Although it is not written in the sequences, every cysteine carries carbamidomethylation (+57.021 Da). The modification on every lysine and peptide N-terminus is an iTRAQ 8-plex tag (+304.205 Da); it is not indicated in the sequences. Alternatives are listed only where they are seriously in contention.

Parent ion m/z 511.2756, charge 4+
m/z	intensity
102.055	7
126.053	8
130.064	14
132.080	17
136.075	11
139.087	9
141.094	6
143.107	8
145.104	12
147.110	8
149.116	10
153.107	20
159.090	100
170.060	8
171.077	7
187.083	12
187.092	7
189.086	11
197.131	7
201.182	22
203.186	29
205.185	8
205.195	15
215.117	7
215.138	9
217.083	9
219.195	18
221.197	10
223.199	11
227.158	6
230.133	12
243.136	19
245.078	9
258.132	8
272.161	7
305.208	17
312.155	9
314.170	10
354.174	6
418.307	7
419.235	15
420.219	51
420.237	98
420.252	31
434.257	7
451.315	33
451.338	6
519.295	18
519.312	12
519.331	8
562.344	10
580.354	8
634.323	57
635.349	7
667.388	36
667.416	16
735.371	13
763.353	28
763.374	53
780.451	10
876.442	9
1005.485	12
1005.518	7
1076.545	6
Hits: {"DVDEIEAWISEK": "99%"}
Theoretical neutral mass: 2041.0829 Da; Precursor mass error: -4.7 ppm; Backbone bonds with an ion: 10 of 11; Taxon: Felis catus; Measured neutral mass: 2041.073 Da; Order not shown by the fragments: W8-I9
Marked peaks:
159.090  Imm-W
420.237  b1
634.323  b3
763.374  b4
667.388  y3
451.315  y1
519.295  y6²⁺
305.208  cleaved tag
519.312  b2
562.344  y2-H2O
314.170  internal IEA
876.442  b5
580.354  y2
102.055  Imm-E
1005.518  b6
1076.545  b7

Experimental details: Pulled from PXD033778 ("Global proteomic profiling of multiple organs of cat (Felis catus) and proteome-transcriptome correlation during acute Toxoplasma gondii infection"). Material from Felis catus was analysed. Recorded for this sample: time: 7 days post-infection. Protein digestion was performed with trypsin. Recorded on TripleTOF 5600.